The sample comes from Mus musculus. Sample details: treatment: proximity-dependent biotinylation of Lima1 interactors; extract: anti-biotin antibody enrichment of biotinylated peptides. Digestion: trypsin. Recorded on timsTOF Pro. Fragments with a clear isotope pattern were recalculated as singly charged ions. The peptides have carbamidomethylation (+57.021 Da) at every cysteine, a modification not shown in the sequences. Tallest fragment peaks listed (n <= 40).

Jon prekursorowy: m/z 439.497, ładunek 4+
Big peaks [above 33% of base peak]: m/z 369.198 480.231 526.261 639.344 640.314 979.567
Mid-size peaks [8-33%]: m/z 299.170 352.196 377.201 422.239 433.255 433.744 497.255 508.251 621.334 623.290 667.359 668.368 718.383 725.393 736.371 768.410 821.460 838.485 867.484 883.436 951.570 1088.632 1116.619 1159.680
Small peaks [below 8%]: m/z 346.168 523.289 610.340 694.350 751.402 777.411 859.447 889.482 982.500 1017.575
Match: RDRPDLILHIYTSR, probability 90%
Chemical formula: C77H127N25O22; Bond coverage: 6 of 13; From protein: DNA dC->dU-editing enzyme APOBEC-3 (Apobec3, Q99J72); Position in protein: 339-352; Neutral mass: 1753.959 Da; Stretches of unproven order: R1-D5, Y11-R14
Peak identities:
ion	m/z
y4	526.26
y5	639.34
y7	889.48
b5	640.31
b6++	377.20
b7++	433.74
b8	979.57
b9	1116.62
y3-NH3	346.17
y4-H2O	508.25
y5-H2O	621.33
b5-NH3	623.29
b6-NH3	736.37
a8	951.57
a9	1088.63